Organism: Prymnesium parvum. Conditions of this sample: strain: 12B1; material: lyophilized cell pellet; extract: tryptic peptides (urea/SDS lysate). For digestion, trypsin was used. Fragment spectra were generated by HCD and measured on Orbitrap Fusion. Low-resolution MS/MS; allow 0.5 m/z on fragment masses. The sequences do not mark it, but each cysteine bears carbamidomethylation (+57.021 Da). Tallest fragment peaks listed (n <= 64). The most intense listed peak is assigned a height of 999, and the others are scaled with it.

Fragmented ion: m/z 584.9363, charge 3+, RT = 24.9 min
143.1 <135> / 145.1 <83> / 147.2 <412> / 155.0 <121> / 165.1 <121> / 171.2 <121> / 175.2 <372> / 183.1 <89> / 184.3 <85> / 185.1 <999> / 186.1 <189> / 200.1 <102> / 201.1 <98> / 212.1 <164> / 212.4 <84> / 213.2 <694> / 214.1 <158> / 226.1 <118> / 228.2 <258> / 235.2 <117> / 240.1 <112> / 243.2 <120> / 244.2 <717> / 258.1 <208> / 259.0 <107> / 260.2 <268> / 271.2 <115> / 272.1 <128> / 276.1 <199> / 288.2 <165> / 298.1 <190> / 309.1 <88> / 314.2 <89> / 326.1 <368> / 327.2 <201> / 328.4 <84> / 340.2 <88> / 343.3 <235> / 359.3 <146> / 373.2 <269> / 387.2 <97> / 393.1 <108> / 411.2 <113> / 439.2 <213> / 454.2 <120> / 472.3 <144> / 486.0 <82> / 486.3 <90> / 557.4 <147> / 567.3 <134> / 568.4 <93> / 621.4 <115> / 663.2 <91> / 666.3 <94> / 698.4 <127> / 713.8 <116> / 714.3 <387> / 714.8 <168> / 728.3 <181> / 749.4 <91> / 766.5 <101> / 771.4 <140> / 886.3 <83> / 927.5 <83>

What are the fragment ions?
y1 +K 147.2, y2 +E 276.1, y5 +SEE 621.4, y6 +Q 749.4, y7 +H 886.3, y8++ +G 472.3, y13++ 714.3, b2 +VL 213.2, y2-H2O 258.1, y3-H2O 387.2, a2 185.1

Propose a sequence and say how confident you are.
VLNPGAEEGHQSEEEK [0.99]

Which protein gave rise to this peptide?
Protein kinase domain-containing protein (AB1Y20_003162, A0AB34JDT4), residues 346 to 361.

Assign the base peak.
The ion observed at m/z 185.1 is a2. It represents the first 2 residues (VL), charge 1+, minus CO.

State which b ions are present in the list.
b2.